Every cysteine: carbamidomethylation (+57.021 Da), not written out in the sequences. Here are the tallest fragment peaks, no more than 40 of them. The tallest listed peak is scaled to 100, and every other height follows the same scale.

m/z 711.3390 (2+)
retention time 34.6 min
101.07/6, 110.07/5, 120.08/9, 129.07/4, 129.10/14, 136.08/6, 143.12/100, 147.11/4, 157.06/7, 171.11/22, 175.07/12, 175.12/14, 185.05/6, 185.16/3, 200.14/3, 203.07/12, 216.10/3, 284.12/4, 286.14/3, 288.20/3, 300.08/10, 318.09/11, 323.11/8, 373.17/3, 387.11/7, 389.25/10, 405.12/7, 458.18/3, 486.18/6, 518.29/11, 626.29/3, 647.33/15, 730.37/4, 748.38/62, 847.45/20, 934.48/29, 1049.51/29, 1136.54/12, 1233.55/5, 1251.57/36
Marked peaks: 143.12 is a(2), 748.38 is y(6), 1251.57 is y(11), 1049.51 is y(9), 934.48 is y(8), 171.11 is b(2), 847.45 is y(7), 647.33 is y(5), 175.12 is y(1), 203.07 is N[Deamidated]S internal, 1136.54 is y(10), 175.07 is N[Deamidated]S-CO internal, 318.09 is N[Deamidated]SD internal, 518.29 is y(4), 389.25 is y(3), 300.08 is N[Deamidated]SD-H2O internal, 405.12 is N[Deamidated]SDS internal, 185.05 is N[Deamidated]S-H2O internal, 1233.55 is y(11)-H2O, 730.37 is y(6)-H2O, 286.14 is b(3), 288.20 is y(2), 373.17 is b(4)
Best candidate: GLN[Deamidated]SDSVTEETLR - very strong
Elemental formula: C57H96N16O26
Bonds covered: 11 of 12
Observed mass: 1420.663 Da

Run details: Experimental condition: material: liver. The digest was prepared with trypsin. Ions fragmented via HCD.